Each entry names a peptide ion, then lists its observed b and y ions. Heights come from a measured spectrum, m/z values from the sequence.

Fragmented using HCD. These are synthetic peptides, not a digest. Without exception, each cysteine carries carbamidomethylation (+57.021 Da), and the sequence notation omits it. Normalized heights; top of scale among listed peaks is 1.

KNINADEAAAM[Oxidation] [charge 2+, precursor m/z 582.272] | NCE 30
166.053 / 1.00 <y1>
237.090 / 0.69 <y2>
308.127 / 0.12 <y3>
356.229 / 0.02 <b3>
379.165 / 0.04 <y4>
428.712 / 0.05 <b8++>
464.230 / 0.03 <b9++>
470.272 / 0.03 <b4>
541.309 / 0.04 <b5>
656.336 / 0.07 <b6>
785.379 / 0.11 <b7>
856.416 / 0.20 <b8>
927.453 / 0.36 <b9>
998.490 / 0.27 <b10>

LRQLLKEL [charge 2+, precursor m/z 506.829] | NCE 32
132.102 / 0.12 <y1>
261.145 / 0.03 <y2>
270.192 / 0.05 <b2>
376.761 / 0.04 <b6++>
389.239 / 0.14 <y3>
398.251 / 0.06 <b3>
441.282 / 0.89 <b7++>
450.287 / 0.22 <y7++>
502.324 / 0.02 <y4>
511.335 / 0.28 <b4>
624.419 / 1.00 <b5>
752.514 / 0.68 <b6>
881.557 / 0.06 <b7>
899.567 / 0.06 <y7>

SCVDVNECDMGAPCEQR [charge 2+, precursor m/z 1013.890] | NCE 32
175.119 / 0.10 <y1>
248.070 / 0.50 <b2>
303.178 / 0.14 <y2>
347.138 / 0.09 <b3>
432.220 / 0.04 <y3>
462.165 / 0.32 <b4>
561.234 / 0.07 <b5>
592.251 / 0.03 <y4>
675.277 / 0.02 <b6>
689.304 / 1.00 <y5>
760.341 / 0.15 <y6>
804.319 / 0.04 <b7>
817.362 / 0.32 <y7>
948.403 / 0.26 <y8>
1063.430 / 0.16 <y9>
1079.377 / 0.01 <b9>
1223.460 / 0.23 <y10>
1352.503 / 0.15 <y11>
1466.546 / 0.33 <y12>
1565.614 / 0.06 <y13>
1680.641 / 0.10 <y14>
1779.709 / 0.01 <y15>

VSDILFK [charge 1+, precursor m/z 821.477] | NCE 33
147.113 / 0.21 <y1>
187.108 / 0.04 <b2>
294.181 / 0.83 <y2>
302.135 / 1.00 <b3>
407.265 / 0.61 <y3>
415.219 / 0.86 <b4>
520.349 / 0.35 <y4>
528.303 / 0.33 <b5>
635.376 / 0.09 <y5>
675.371 / 0.07 <b6>
722.408 / 0.10 <y6>

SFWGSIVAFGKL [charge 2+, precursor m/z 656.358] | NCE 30
132.102 / 0.03 <y1>
235.108 / 0.37 <b2>
260.197 / 0.12 <y2>
317.218 / 0.38 <y3>
421.187 / 0.09 <b3>
464.287 / 0.34 <y4>
478.208 / 0.17 <b4>
535.324 / 0.48 <y5>
539.308 / 0.15 <y10++>
565.241 / 0.05 <b5>
612.842 / 0.01 <y11++>
634.392 / 0.36 <y6>
678.325 / 0.03 <b6>
747.476 / 0.18 <y7>
777.393 / 0.02 <b7>
834.508 / 0.28 <y8>
848.430 / 0.02 <b8>
891.530 / 1.00 <y9>
1077.609 / 0.71 <y10>